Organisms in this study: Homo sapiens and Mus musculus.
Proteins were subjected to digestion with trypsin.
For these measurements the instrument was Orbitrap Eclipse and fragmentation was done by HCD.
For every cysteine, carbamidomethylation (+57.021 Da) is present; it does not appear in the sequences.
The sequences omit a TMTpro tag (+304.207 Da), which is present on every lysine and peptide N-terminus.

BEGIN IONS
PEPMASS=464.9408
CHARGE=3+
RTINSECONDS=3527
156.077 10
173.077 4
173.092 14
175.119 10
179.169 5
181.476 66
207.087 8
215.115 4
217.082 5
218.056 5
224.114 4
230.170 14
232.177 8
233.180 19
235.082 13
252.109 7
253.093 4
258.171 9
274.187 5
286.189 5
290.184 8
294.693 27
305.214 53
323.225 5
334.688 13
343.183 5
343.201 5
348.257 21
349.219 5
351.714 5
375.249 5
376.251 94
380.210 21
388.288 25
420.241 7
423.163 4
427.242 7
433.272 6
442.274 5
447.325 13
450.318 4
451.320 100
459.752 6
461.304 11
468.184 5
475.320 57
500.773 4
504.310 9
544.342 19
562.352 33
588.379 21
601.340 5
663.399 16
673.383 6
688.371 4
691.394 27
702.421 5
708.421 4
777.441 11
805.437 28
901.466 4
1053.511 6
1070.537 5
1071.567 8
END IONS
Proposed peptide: AVSENHK
Confidence: 0.99
Mods: only the fixed ones; Formula: C48[13C]14H103N13[15N]4O18; Precursor error: -0.9 ppm; Matched intensity: 60%; Backbone bonds with an ion: 6 of 6; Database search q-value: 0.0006; Source protein: Serine/threonine-protein phosphatase 2A activator (Ptpa, P58389); Protein positions: 243-249; Observed mass: 1391.801 Da; Residues whose order the peaks leave open: none
Matched peaks: 451.320 [y1+]; 376.251 [b1+]; 475.320 [b2+]; 305.214 [cleaved tag]; 562.352 [b3+]; 805.437 [b5+]; 691.394 [b4+]; 294.693 [y2++]; 348.257 [a1+]; 588.379 [y2+]; 544.342 [b3-H2O+]; 663.399 [a4+]; 447.325 [a2+]; 777.441 [a5+]; 252.109 [int NH]; 459.752 [y5++]; 673.383 [b4-H2O+]; 343.201 [y3-NH3++]; 468.184 [int SENH]; 351.714 [y3++]; 217.082 [int SE]; 702.421 [y3+]; 224.114 [int NH-CO]; 500.773 [y6-NH3++]; 901.466 [y5-NH3+]